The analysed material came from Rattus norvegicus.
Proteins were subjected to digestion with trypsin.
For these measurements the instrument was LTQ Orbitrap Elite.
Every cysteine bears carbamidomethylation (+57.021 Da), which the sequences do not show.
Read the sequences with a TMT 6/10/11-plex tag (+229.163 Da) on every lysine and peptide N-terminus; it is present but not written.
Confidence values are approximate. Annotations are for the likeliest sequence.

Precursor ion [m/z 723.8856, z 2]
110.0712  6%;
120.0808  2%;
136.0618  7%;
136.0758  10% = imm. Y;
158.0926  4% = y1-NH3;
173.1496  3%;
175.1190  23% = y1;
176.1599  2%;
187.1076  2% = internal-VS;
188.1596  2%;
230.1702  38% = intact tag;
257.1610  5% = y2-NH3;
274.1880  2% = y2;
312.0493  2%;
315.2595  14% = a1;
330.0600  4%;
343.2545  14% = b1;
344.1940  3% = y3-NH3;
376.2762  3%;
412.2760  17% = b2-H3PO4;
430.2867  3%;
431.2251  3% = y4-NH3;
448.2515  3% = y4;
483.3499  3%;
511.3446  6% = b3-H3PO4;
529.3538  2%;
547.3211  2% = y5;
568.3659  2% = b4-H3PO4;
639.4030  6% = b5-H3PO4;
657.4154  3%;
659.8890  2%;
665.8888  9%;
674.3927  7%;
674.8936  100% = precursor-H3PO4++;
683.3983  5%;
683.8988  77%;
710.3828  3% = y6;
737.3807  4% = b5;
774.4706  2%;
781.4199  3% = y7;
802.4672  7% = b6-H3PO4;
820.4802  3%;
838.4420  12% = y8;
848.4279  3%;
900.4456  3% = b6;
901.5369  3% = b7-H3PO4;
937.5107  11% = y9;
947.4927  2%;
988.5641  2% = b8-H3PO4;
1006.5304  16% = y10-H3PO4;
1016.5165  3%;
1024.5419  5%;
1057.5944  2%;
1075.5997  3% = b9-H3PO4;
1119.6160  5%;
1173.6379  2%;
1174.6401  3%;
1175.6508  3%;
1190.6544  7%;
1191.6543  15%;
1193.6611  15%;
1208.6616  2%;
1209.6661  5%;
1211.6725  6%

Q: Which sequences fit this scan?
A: LS(+79.97)VGAYVSSVR (confident, 99%)

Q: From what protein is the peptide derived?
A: SEC23-interacting protein (Sec23ip, A6IA18), residues 748 to 758.

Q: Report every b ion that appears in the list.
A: b1, b5 and b6.